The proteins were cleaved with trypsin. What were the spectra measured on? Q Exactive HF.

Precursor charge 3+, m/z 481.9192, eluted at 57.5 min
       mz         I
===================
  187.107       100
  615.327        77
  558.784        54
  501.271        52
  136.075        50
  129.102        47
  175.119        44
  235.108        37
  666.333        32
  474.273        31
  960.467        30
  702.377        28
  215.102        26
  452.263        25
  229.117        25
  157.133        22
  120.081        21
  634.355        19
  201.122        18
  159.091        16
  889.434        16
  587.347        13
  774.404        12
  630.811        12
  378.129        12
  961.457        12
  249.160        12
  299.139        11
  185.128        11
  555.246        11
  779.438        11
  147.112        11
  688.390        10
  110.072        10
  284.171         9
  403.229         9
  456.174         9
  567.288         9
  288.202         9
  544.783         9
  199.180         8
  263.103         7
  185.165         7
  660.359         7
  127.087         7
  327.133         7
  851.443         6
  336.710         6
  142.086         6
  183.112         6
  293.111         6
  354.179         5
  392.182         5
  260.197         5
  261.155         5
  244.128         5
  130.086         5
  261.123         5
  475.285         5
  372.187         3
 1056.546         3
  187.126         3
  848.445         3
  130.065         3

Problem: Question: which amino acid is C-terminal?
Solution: The residue is arginine (R).

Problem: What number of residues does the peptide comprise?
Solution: The peptide has 12 residues.

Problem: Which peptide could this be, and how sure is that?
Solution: DVIDAEEIRLDR
Estimated confidence: 99%

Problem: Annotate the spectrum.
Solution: 175.12 y1, 187.11 a2, 215.10 b2, 336.71 y5²⁺, 403.23 y3, 501.27 y8²⁺, 558.78 y9²⁺, 615.33 y10²⁺

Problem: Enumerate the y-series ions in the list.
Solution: y1, y3, y5, y8, y9 and y10.